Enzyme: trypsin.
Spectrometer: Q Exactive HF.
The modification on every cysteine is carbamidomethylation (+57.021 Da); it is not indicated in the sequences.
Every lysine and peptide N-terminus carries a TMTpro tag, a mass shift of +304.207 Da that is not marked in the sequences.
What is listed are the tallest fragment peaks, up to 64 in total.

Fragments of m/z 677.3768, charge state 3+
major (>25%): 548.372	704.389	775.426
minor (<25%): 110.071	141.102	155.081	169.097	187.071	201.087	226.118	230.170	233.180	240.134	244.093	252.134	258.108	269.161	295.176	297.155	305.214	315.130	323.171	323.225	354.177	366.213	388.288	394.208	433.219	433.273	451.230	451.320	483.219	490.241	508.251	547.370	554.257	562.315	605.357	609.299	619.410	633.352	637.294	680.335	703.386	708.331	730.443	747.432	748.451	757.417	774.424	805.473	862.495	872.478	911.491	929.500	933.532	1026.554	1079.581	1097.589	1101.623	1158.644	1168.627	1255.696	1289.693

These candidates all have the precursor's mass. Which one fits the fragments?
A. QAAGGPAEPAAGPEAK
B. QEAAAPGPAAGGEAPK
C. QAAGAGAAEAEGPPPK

B - QEAAAPGPAAGGEAPK. Series b and y, matched ions: 4 for A, 20 for B and 3 for C.

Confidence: confident, 99%
Assigned peaks: y1 at 451.32; y2 at 548.37; y3 at 619.41; y4 at 748.45; y5 at 805.47; y6 at 862.50; y7 at 933.53; y9 at 1101.62; y10 at 1158.64; y11 at 1255.70; b1 at 433.27; b2 at 562.32; b3 at 633.35; b4 at 704.39; b5 at 775.43; b6 at 872.48; b7 at 929.50; b8 at 1026.55; b9 at 1097.59; b10 at 1168.63; y4-H2O at 730.44; y4-NH3²⁺ at 366.21; b5-H2O at 757.42; b7-H2O at 911.49; b9-H2O at 1079.58; a3 at 605.36; a5 at 747.43; AP-CO internal at 141.10; PG internal at 155.08; AP internal at 169.10; GE internal at 187.07; EA internal at 201.09; APG internal at 226.12; AAP internal at 240.13; GGE internal at 244.09; PGP internal at 252.13; GEA internal at 258.11; AAPG internal at 297.16; AGGE internal at 315.13; APGP internal at 323.17; PAAGG internal at 354.18; PGPAA internal at 394.21; PGPAAG internal at 451.23; PAAGGE internal at 483.22; cleaved tag at 305.21